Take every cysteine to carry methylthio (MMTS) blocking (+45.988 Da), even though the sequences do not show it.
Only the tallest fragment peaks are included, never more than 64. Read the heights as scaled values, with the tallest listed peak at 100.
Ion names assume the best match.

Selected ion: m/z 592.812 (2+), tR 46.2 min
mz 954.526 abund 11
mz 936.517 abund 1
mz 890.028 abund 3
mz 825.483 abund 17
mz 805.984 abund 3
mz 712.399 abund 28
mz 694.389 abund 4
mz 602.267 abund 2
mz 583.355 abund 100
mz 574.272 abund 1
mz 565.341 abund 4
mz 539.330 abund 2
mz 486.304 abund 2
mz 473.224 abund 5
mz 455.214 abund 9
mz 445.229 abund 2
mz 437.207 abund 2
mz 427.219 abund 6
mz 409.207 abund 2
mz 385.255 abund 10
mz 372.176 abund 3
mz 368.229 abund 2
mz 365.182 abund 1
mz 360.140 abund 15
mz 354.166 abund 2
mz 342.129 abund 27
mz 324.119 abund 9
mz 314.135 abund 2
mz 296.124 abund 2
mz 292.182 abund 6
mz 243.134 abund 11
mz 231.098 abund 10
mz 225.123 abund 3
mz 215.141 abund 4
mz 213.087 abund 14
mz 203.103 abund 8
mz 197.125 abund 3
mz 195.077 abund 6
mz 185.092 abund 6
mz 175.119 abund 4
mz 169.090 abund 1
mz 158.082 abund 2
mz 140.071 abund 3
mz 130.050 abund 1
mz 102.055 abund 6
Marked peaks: 175.119 y1 +R | 385.255 y3 +PI | 486.304 y4 +T | 583.355 y5 +P | 292.182 y5^2+ | 712.399 y6 +E | 825.483 y7 +L | 954.526 y8 +E | 231.098 b2 +ET | 360.140 b3 +E | 473.224 b4 +L | 602.267 b5 +E | 368.229 y3-NH3 | 565.341 y5-H2O | 694.389 y6-H2O | 936.517 y8-H2O | 213.087 b2-H2O | 342.129 b3-H2O | 455.214 b4-H2O | 102.055 a1 | 203.103 a2 | 445.229 a4 | 574.272 a5 | 215.141 int(EL-CO) | 225.123 int(EL-H2O) | 243.134 int(EL) | 354.166 int(ELE-H2O) | 372.176 int(ELE)
First choice: ETELEPTPIR
Confidence: almost certain, 99%
Monoisotopic mass: 1183.6085 Da; Residues the ladder does not order: E1-T2, P8-I9

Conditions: The biological material was derived from Paramecium triaurelia. Experimental condition: strain: 51; material: whole cells; time: about 1.5 h before onset of autogamy; extract: anti-FLAG immunoprecipitation. Enzymatic digestion was performed using trypsin. Data were collected on LTQ Orbitrap Elite.